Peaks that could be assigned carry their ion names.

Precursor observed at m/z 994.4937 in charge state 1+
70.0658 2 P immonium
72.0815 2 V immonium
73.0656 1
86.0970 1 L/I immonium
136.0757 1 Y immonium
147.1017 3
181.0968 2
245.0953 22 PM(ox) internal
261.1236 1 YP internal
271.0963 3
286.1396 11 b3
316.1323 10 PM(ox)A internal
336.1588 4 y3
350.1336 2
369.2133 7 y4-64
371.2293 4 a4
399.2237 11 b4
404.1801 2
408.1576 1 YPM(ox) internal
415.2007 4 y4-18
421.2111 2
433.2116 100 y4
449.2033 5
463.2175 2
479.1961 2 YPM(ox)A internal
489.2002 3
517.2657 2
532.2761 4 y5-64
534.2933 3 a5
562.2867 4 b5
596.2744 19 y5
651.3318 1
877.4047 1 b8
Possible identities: {"ADVIYPM(ox)AV": "firm, 99%"}
Mods: oxidation on M7
Molecular formula: C45H71N9O14S
Precursor mass error: +2.3 ppm
Explained intensity: 89%
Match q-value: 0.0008
Measured neutral mass: 993.486 Da

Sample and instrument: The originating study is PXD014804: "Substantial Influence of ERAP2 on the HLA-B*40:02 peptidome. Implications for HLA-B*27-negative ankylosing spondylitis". Sample origin: Homo sapiens. No protease digestion was performed before the peptides were measured. Acquisition details: instrument Q Exactive, fragmentation HCD.